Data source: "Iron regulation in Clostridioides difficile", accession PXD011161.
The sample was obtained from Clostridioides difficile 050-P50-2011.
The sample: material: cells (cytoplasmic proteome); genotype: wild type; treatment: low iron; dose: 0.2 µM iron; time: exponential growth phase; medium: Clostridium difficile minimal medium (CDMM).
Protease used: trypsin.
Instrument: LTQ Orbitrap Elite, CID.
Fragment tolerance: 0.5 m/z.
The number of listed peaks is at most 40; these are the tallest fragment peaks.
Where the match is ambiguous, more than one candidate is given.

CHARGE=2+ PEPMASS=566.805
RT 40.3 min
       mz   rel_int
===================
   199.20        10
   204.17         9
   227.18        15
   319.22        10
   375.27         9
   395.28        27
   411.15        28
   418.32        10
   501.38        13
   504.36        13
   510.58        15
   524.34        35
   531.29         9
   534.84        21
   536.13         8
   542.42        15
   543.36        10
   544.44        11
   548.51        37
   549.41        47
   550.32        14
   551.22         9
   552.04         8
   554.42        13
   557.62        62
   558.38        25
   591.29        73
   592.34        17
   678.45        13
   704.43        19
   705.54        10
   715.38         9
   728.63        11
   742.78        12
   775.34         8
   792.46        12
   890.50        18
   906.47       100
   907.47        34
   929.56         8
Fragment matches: {"a2": 199.20, "y2": 204.17, "b2": 227.18, "y3": 319.22, "y4": 418.32, "y9++": 510.58, "parent-H2O++": 557.62, "y6": 678.45, "b6": 715.38, "y7-NH3": 775.34, "y7": 792.46, "y8": 906.47, "y8 iso1": 907.47, "b8": 929.56}
Best candidate: LINNLM(ox)VDGK
Confidence: confident, 99%
Elemental formula: C48H85N13O16S
Calculated monoisotopic mass: 1131.5958 Da
Intensity explained: 38%
Cleavages seen: 7 of 9
Source protein: Small ribosomal subunit protein uS7 (rpsG, Q18CF5)
Residues: 26-35
Species: Clostridioides difficile
Neutral mass: 1131.595 Da
Order taken from the database: L5-M6, G9-K10